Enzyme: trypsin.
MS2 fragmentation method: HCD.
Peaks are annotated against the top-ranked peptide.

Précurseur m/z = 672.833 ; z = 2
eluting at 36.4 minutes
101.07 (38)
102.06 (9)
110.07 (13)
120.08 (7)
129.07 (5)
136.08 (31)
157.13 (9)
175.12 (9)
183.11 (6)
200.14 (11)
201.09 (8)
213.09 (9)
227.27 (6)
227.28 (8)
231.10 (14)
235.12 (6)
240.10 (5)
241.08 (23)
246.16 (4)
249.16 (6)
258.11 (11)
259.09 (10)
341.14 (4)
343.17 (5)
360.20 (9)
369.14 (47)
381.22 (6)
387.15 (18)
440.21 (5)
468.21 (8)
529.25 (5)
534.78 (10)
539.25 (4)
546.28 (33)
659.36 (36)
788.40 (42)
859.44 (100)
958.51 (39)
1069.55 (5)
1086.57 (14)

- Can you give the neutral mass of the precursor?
  Applying (m/z − 1.00728) × 2 yields 1343.651 Da.

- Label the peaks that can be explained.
  175.12 -> y1 +R | 246.16 -> y2 +A | 360.20 -> y3 +N | 546.28 -> y4 +W | 659.36 -> y5 +I | 788.40 -> y6 +E | 859.44 -> y7 +A | 958.51 -> y8 +V | 1086.57 -> y9 +Q | 259.09 -> b2 +EE | 387.15 -> b3 +Q | 343.17 -> y3-NH3 | 529.25 -> y4-NH3 | 1069.55 -> y9-NH3 | 534.78 -> y9-H2O^2 | 241.08 -> b2-H2O | 369.14 -> b3-H2O | 468.21 -> b4-H2O | 539.25 -> b5-H2O | 102.06 -> a1 | 231.10 -> a2 | 201.09 -> internal-AE | 240.10 -> internal-EQ-H2O | 258.11 -> internal-EQ | 101.07 -> Imm-Q

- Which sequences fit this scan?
  1. EEQVAEIWNAR (very strong, 99%)